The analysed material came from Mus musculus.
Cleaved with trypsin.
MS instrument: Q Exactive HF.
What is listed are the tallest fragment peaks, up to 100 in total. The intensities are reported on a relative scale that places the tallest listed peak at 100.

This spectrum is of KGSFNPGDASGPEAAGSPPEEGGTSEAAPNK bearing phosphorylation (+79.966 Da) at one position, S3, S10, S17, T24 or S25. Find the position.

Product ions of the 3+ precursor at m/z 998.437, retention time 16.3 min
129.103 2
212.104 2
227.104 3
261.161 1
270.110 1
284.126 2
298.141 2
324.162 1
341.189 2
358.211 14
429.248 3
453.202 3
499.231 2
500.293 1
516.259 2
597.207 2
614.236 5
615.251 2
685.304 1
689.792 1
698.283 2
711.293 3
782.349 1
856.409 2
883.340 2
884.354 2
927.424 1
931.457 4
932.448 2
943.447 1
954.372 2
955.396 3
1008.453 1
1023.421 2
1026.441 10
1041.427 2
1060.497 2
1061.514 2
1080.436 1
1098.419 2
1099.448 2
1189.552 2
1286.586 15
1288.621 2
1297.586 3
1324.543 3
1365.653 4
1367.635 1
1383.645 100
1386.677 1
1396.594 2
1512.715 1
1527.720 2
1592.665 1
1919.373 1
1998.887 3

ion(s): b5+ at 614.236, b6+ at 711.293 and b8+ at 883.340 | fits: S3 | does not fit: S10. Looking at b5+ at 614.236, b6+ at 711.293 and b13+ at 1324.543, the match is with S3, not with S17. It is S3, and not T24, that fits b5+ at 614.236, y13+ at 1286.586 and y14+ at 1383.645. KGS[+79.9663]FNPGDASGPEAAGSPPEEGGTSEAAPNK, modified at S3.

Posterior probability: 99%
Peak labels: y1-H2O+ = 129.103, NP internal = 212.104, PE internal = 227.104, y2+ = 261.161, PGD internal = 270.110, GPE internal = 284.126, PEA internal = 298.141, y3-NH3+ = 341.189, y3+ = 358.211, y4+ = 429.248, PPEE internal = 453.202, y5+ = 500.293, b5-H3PO4+ = 516.259, b5-NH3+ = 597.207, b5+ = 614.236, b14++ = 698.283, b6+ = 711.293, b9-H3PO4+ = 856.409, b8+ = 883.340, y10+ = 931.457, b10-H3PO4+ = 943.447, b9+ = 954.372, b21-NH3++ = 1023.421, b10+ = 1041.427, y11+ = 1060.497, b11-H2O+ = 1080.436, b11+ = 1098.419, y12+ = 1189.552, y13+ = 1286.586, b14-H3PO4+ = 1297.586, b13+ = 1324.543, y14-H2O+ = 1365.653, y14+ = 1383.645, y16+ = 1527.720, b17-H2O+ = 1592.665